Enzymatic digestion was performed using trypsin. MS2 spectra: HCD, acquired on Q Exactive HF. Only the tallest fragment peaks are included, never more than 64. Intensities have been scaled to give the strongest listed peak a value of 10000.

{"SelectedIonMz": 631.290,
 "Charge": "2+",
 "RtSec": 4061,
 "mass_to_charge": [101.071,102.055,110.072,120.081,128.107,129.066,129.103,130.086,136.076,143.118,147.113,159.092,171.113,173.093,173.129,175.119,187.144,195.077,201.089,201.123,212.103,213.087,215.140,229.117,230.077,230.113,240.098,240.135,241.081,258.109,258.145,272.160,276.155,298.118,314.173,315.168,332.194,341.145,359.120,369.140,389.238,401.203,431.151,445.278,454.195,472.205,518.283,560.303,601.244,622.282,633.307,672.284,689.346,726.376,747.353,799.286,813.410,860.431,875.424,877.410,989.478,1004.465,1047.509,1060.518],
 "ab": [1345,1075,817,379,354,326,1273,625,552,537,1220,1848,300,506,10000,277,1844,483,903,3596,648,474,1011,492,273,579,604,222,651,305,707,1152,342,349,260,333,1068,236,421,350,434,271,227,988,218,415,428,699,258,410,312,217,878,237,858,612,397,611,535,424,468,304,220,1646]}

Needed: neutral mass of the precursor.
With 1.00728 as the proton mass, (m/z − 1.00728) × 2 = 1260.565 Da.

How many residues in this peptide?
10 amino acid residues.

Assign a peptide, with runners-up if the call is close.
QEEWEDLGQK - secure

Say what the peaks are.
147.113 y1 +K
332.194 y3 +GQ
445.278 y4 +L
560.303 y5 +D
689.346 y6 +E
875.424 y7 +W
1004.465 y8 +E
258.109 b2 +QE
129.103 y1-H2O
130.086 y1-NH3
258.145 y2-NH3
315.168 y3-NH3
240.098 b2-H2O
241.081 b2-NH3
369.140 b3-H2O
799.286 b6-H2O
101.071 a1
230.113 a2
622.282 parent-H2O²⁺
102.055 imm. E
159.092 imm. W

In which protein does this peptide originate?
NUCleoBindin homolog (nucb-1, Q8MQ51, Caenorhabditis elegans), residues 344 to 353 (other genes whose proteins hold it: 1).

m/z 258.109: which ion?
The ion b2 gives the peak at m/z 258.109; it corresponds to the first 2 residues (QE), charge 1+.

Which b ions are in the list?
b2.

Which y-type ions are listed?
y1, y3, y4, y5, y6, y7 and y8.